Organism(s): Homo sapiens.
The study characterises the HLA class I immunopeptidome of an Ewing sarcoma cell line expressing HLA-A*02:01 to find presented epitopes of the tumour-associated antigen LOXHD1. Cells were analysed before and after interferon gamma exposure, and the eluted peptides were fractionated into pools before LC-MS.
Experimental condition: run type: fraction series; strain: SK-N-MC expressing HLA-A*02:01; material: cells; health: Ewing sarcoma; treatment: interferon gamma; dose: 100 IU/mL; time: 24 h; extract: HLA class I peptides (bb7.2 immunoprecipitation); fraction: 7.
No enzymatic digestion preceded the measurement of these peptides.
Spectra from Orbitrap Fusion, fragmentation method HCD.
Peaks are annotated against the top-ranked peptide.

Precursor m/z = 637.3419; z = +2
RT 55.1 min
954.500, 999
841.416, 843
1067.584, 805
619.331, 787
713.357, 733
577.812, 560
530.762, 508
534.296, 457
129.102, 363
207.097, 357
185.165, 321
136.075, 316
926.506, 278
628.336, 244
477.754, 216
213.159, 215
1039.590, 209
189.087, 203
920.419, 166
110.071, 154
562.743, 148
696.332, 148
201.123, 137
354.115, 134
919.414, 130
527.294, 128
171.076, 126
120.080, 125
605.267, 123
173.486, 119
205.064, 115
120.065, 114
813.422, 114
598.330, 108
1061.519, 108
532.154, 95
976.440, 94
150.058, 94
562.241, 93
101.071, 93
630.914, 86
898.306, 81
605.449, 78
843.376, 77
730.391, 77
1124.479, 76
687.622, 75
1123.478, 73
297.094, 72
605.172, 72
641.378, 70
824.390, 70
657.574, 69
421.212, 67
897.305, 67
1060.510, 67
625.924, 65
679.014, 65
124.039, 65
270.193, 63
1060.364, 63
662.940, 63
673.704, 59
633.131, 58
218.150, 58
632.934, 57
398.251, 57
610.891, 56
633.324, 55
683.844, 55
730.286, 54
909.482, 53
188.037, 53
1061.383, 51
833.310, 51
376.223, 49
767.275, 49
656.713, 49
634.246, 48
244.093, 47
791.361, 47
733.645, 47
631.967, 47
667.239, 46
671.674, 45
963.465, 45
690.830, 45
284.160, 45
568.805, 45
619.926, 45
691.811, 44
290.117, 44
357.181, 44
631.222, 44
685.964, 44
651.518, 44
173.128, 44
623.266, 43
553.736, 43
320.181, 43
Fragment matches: 120.065 -> y(1), 207.097 -> y(2), 320.181 -> y(3), 270.193 -> b(2), 398.251 -> b(3), 527.294 -> b(4), 598.330 -> b(5), 713.357 -> b(6), 357.181 -> b(6) 2+, 841.416 -> b(7), 421.212 -> b(7) 2+, 954.500 -> b(8), 477.754 -> b(8) 2+, 1067.584 -> b(9), 534.296 -> b(9) 2+, 577.812 -> b(10) 2+, 189.087 -> y(2)-H2O, 696.332 -> b(6)-NH3, 824.390 -> b(7)-NH3, 568.805 -> b(10)-H2O 2+, 813.422 -> a(7), 926.506 -> a(8), 1039.590 -> a(9), 628.336 -> precursor-H2O 2+, 173.128 -> int. LS-CO, 201.123 -> int. LS, 244.093 -> int. DQ, 101.071 -> Imm-Q
Top hit: RLQEADQLLST, 0.99
Modifications: none | Chemical formula: C53H92N16O20 | Precursor mass error: +1.5 ppm | Protein match: Golgin subfamily A member 5 (GOLGA5, Q8TBA6) | Protein's organism: Homo sapiens | Measured neutral mass: 1272.669 Da | Residues whose order the peaks leave open: R1-L2